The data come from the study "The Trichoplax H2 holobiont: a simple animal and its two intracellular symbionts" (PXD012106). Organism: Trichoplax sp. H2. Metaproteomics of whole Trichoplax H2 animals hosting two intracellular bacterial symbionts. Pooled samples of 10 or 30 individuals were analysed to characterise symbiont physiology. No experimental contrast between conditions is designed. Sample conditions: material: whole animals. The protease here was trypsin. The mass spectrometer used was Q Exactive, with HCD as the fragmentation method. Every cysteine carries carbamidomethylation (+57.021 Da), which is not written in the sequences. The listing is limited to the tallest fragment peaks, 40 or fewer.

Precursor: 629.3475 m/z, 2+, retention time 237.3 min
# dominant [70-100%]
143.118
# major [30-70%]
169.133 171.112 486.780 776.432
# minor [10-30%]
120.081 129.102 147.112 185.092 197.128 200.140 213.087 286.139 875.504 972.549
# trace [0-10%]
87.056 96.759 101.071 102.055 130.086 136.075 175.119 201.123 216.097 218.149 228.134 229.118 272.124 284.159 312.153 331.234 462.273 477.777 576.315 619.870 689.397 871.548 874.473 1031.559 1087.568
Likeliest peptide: GIDPVSLNMLAK
Probability correct: 99%
Lower-ranked matches: none close
Error: +0.5 ppm
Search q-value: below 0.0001
Protein match: T-complex protein 1 subunit zeta (TRIADDRAFT_38421, B3SAN6)
Position in protein: 296-307
Precursor neutral mass: 1256.680 Da
Order not fixed by the main ion series: G1-I2
Peak identities:
* 147.112 = y1 +K
* 218.149 = y2 +A
* 331.234 = y3 +L
* 462.273 = y4 +M
* 576.315 = y5 +N
* 689.397 = y6 +L
* 776.432 = y7 +S
* 875.504 = y8 +V
* 972.549 = y9 +P
* 486.780 = y9++
* 171.112 = b2 +GI
* 286.139 = b3 +D
* 129.102 = y1-H2O
* 130.086 = y1-NH3
* 200.140 = y2-H2O
* 201.123 = y2-NH3
* 477.777 = y9-H2O++
* 143.118 = a2
* 169.133 = int(PV-CO)
* 185.092 = int(DP-CO)
* 197.128 = int(PV)
* 213.087 = int(DP)
* 228.134 = int(LN)
* 229.118 = int(ID)
* 284.159 = int(PVS)
* 312.153 = int(DPV)
* 87.056 = imm. N